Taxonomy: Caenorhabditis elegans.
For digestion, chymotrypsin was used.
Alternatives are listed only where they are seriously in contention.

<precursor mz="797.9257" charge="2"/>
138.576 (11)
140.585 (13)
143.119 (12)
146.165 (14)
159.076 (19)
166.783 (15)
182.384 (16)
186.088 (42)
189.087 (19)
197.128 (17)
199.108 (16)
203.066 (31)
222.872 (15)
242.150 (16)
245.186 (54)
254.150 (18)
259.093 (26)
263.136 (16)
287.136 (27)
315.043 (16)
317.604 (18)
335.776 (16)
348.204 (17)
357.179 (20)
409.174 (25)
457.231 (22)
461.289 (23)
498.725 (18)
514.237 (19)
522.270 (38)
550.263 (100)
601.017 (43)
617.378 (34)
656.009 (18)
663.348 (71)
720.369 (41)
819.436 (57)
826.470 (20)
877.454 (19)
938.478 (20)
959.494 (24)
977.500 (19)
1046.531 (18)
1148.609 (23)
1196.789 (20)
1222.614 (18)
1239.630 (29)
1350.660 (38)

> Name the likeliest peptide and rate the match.
SDPLHIGVGTSTGQIL (99%)

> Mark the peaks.
203.066 b2, 245.186 y2, 287.136 internal TGQ, 348.204 internal PLH, 461.289 internal PLHI, 522.270 a5, 550.263 b5, 617.378 internal PLHIGV, 663.348 b6, 720.369 b7, 819.436 b8, 959.494 b10-H2O, 977.500 b10, 1046.531 b11-H2O, 1222.614 b13, 1350.660 b14

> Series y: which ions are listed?
y2.

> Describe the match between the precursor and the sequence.
The calculated m/z equals 797.9254; accordingly, the error equals +0.4 ppm.